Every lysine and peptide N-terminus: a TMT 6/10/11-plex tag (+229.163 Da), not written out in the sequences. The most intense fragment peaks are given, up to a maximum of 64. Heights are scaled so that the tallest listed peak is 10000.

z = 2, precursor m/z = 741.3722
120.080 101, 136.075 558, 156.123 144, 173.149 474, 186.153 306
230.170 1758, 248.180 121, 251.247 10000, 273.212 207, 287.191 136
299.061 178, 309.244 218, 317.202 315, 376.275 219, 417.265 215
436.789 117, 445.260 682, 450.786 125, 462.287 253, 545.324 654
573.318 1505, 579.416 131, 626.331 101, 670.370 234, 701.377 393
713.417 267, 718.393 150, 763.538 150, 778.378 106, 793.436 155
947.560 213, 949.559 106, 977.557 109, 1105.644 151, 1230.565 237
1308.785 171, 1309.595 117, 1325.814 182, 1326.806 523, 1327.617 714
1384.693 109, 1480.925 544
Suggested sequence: GASQAGMTGYGRP - 60%
Precursor neutral mass: 1480.730 Da
Peak labels: 230.170: whole tag | 573.318: b4 | 445.260: b3 | 545.324: a4 | 136.075: imm. Y | 701.377: b6 | 417.265: a3 | 287.191: b1

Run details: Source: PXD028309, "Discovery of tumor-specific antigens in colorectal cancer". Organism: Homo sapiens. Sample details: material: colon tissue (tumor and matched normal adjacent tissue); clinical group: colorectal cancer patient; extract: MHC class I immunoprecipitation (W6/32); tmt channels: normal adjacent tissue (126) and tumor (127N). The digesting enzyme was trypsin. Instrument | Orbitrap Exploris 480.